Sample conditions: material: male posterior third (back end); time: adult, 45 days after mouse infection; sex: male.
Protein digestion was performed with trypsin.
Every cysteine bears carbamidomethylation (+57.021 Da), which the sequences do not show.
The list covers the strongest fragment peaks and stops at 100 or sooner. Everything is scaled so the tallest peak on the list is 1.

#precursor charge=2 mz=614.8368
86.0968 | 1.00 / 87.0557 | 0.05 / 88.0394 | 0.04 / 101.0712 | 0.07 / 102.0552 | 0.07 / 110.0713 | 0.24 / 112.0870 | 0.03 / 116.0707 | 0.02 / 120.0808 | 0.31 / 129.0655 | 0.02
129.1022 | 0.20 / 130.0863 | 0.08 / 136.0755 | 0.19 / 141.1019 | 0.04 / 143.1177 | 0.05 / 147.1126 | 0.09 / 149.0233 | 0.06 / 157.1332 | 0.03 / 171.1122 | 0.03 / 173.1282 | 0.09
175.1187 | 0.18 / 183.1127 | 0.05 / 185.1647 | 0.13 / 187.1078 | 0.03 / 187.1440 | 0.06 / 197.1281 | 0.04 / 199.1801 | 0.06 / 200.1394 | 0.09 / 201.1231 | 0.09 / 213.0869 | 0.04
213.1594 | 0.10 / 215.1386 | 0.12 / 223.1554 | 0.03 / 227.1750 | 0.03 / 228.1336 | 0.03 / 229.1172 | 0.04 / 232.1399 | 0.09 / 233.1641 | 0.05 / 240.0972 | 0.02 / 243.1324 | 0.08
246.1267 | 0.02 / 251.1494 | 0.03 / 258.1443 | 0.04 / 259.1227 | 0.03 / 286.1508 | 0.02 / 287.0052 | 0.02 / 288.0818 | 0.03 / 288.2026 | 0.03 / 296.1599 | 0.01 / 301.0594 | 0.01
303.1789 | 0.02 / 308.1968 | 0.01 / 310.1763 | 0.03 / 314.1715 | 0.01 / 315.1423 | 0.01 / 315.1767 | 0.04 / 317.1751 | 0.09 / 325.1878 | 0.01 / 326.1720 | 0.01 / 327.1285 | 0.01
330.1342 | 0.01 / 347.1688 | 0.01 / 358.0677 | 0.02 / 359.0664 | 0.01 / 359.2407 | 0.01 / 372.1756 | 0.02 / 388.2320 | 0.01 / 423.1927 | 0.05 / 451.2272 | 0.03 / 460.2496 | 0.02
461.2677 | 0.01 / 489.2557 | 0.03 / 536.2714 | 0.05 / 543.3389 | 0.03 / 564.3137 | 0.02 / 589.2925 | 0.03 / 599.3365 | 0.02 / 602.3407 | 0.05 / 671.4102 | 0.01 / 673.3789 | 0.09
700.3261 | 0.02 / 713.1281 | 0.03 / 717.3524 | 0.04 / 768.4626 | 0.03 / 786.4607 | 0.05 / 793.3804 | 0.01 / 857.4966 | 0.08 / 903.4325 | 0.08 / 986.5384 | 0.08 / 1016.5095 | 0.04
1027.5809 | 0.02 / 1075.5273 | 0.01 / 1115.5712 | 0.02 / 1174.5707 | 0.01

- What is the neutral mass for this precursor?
  A neutral mass of 1227.659 Da follows from (m/z − 1.00728) × 2.

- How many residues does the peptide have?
  Residues: 10.

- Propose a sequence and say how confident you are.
  IEEALALWQR
Certainty: 99%

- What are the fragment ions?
  86.0968: imm L/I | 175.1187: y1 | 215.1386: a2 | 673.3789: y5 | 243.1324: b2 | 986.5384: y8 | 857.4966: y7 | 101.0712: imm Q | 102.0552: imm E | 786.4607: y6 | 602.3407: y4 | 489.2557: y3 | 112.0870: imm R-17 | 286.1508: y2-17 | 372.1756: b3 | 303.1789: y2 | 296.1599: int. EAL-18 | 314.1715: int. EAL

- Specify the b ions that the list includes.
  b2 and b3.